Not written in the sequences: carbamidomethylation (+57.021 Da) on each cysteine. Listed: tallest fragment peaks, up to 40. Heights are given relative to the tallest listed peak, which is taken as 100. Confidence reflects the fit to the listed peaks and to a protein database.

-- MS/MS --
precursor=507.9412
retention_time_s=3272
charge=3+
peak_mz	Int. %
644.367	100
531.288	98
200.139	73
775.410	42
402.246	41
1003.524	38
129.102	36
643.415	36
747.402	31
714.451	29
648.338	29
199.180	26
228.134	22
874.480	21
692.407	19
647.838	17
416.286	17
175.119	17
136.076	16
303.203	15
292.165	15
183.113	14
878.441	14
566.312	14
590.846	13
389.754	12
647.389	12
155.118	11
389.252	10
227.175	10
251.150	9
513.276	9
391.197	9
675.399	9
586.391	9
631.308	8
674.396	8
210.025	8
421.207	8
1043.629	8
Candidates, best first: {"NLYKEVMLENLR": "near certain"}
Molecular formula: C67H112N18O20S; Calculated mass: 1520.8021 Da
Explained peaks: 136.076 immonium Y, 175.119 y1, 200.139 a2, 228.134 b2, 292.165 int YK, 391.197 b3, 402.246 y3, 421.207 int YKE, 513.276 y4-H2O, 531.288 y4, 566.312 y9²⁺, 631.308 b5-NH3, 644.367 y5, 647.838 y10²⁺, 648.338 b5, 747.402 b6, 775.410 y6, 874.480 y7, 878.441 b7, 1003.524 y8

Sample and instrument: Sample from Homo sapiens. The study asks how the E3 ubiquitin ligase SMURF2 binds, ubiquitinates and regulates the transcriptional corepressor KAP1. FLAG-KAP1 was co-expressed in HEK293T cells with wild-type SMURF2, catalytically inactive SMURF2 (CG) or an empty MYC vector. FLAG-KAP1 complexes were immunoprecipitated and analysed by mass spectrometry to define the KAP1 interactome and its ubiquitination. Conditions of this sample: strain: HEK293T; material: cells; genotype: FLAG-KAP1 overexpression. Digestion protease: trypsin. The instrument was Q Exactive, and the fragmentation method was HCD.